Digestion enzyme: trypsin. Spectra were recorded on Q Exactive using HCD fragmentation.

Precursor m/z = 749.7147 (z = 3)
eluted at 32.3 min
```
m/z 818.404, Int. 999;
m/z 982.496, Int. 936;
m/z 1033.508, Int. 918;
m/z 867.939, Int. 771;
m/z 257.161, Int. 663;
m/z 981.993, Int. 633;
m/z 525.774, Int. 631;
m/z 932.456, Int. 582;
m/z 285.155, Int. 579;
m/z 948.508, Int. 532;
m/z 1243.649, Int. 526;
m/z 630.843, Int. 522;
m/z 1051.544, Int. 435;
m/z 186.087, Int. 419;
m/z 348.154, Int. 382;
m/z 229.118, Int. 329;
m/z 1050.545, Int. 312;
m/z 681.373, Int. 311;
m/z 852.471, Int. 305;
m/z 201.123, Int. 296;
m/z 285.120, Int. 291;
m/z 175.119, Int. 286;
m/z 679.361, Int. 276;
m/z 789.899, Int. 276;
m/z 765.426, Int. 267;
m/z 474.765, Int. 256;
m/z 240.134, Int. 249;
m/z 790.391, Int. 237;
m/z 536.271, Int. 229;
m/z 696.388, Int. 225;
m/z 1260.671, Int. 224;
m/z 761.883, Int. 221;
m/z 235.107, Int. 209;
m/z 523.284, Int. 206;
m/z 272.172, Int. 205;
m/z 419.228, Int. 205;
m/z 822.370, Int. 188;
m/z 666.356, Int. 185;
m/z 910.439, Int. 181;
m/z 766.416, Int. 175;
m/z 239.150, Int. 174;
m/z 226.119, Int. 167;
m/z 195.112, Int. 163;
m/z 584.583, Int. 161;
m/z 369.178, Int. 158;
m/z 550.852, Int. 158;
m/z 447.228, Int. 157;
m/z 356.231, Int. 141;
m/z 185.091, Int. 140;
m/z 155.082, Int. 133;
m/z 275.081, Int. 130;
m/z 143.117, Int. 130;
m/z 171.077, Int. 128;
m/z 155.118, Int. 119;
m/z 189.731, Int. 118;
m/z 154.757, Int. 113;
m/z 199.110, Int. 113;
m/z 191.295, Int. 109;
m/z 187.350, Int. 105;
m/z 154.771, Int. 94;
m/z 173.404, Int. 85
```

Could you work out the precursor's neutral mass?
2246.122 Da [(m/z − 1.00728) × 3].

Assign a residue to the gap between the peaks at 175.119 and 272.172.
A residue mass of 97.053, that of proline (P), matches the observed gap of 97.053.

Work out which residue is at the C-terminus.
R, that is, arginine.

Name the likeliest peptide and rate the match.
1) GAGVVEVGGC(cam)TPLPQEGNPRPR | 99%

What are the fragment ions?
175.119	y1
272.172	y2
696.388	y6
1050.545	y9
525.774	y9++
1260.671	y11
630.843	y11++
681.373	y12++
789.899	y14++
818.404	y15++
867.939	y16++
932.456	y17++
981.993	y18++
186.087	b3
285.155	b4
679.361	y6-NH3
1033.508	y9-NH3
1243.649	y11-NH3
257.161	a4
201.123	int VE-CO
226.119	int PQ
229.118	int VE
275.081	int GGC(cam)
982.496	y18++ M+1